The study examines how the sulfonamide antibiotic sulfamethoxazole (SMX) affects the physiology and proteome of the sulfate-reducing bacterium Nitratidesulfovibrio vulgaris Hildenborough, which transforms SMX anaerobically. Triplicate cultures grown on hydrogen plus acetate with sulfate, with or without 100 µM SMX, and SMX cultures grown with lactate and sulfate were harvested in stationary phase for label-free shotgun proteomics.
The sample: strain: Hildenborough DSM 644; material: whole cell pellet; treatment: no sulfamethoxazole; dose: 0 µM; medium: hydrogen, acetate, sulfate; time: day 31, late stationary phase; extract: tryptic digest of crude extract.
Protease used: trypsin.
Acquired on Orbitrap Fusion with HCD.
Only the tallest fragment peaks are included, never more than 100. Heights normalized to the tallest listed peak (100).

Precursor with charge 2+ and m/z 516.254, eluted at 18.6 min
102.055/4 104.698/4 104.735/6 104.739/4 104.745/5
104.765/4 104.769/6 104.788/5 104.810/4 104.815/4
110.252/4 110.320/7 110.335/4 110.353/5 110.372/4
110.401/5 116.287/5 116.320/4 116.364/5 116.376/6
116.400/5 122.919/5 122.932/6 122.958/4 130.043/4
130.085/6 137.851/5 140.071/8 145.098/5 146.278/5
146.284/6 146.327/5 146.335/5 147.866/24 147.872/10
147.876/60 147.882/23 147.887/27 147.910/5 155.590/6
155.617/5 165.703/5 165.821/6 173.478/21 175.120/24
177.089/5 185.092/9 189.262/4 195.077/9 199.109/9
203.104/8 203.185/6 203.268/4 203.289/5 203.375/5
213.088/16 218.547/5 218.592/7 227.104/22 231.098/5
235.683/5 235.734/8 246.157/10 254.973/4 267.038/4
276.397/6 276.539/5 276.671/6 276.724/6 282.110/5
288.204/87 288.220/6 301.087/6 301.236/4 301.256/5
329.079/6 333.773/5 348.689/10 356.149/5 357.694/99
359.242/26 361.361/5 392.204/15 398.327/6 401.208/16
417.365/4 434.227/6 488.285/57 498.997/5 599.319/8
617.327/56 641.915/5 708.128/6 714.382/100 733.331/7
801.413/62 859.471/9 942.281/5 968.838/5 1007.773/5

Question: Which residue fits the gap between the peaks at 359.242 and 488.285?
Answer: The distance between the peaks is 129.043, which fits the residue mass of glutamate (E), 129.043.

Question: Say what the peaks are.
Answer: a1 102.055, y1 175.120, int SP 185.092, int PE-28 199.109, a2 203.104, b2-18 213.088, int PE 227.104, b2 231.098, y2 246.157, y6-18^2 348.689, int PEE 356.149, y6^2 357.694, y3 359.242, y7-18^2 392.204, y7^2 401.208, y4 488.285, y5-18 599.319, y5 617.327, y6 714.382, y7 801.413

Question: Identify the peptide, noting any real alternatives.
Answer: ETSPEELAR - almost certain